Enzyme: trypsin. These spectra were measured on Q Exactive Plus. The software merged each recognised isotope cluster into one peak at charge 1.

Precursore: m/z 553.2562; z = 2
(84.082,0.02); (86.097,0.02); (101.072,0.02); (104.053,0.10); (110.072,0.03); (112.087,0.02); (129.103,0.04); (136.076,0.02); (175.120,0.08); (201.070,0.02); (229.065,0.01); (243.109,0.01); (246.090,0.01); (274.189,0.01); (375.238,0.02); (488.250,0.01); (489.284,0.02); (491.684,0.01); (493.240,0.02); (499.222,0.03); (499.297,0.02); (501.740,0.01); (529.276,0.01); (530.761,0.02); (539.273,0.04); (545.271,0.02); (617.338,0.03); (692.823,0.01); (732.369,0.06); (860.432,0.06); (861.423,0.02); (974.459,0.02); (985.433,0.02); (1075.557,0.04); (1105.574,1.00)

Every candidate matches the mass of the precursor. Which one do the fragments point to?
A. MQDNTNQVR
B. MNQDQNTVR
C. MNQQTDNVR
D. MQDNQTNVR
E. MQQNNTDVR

Best fit: B
b and y ion matches: 4 for A, 9 for B, 6 for C, 5 for D and 3 for E.

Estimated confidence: very strong, 99%
Assignments:
* 104.053 = immonium M
* 175.120 = y1+
* 860.432 = y7+
* 732.369 = y6+
* 617.338 = y5+
* 489.284 = y4+
* 375.238 = y3+
* 101.072 = immonium Q
* 974.459 = y8+
* 112.087 = immonium R-NH3
* 246.090 = b2+
* 274.189 = y2+
* 229.065 = b2-NH3+